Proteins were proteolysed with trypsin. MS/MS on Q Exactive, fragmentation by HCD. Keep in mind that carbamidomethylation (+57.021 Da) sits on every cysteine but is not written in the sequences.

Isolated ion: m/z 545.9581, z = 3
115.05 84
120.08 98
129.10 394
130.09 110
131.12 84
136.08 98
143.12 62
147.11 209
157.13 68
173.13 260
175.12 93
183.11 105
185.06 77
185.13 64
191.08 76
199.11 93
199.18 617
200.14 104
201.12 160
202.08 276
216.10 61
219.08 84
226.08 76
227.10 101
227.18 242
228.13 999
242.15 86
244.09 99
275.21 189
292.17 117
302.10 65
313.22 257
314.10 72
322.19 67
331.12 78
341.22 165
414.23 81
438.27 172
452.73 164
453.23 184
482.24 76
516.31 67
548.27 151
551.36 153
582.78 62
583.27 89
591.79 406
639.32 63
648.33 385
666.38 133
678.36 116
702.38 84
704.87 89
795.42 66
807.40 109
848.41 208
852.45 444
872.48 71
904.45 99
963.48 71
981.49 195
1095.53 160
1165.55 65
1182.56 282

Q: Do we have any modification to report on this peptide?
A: Modifications to report: none.

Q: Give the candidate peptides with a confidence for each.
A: GGLILSNEGEDLYKK, probability 0.99

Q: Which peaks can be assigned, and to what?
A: b2 at 115.05, y1-H2O at 129.10, y1-NH3 at 130.09, Y immonium at 136.08, y1 at 147.11, LS-CO internal at 173.13, LS-H2O internal at 183.11, LI-CO internal at 199.18, a3 at 200.14, LS internal at 201.12, SN internal at 202.08, NE-CO internal at 216.10, NE-H2O internal at 226.08, LI internal at 227.18, b3 at 228.13, NE internal at 244.09, y2 at 275.21, YK internal at 292.17, GED internal at 302.10, a4 at 313.22, SNE internal at 331.12, b4 at 341.22, y3 at 438.27, y8-H2O^2 at 482.24, y9^2 at 548.27, y4 at 551.36, y10-H2O^2 at 582.78, y10-NH3^2 at 583.27, y10^2 at 591.79, y11-H2O^2 at 639.32, y11^2 at 648.33, y5 at 666.38, y12^2 at 704.87, y6 at 795.42, y7 at 852.45, y8-H2O at 963.48, y8 at 981.49, y9 at 1095.53, y10-NH3 at 1165.55, y10 at 1182.56

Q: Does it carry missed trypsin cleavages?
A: After K14; 1 in total.

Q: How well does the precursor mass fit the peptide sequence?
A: m/z (calc) = 545.9578; error = +0.6 ppm.

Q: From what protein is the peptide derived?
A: Serine hydroxymethyltransferase (glyA, B6EHX0), residues 236 to 250.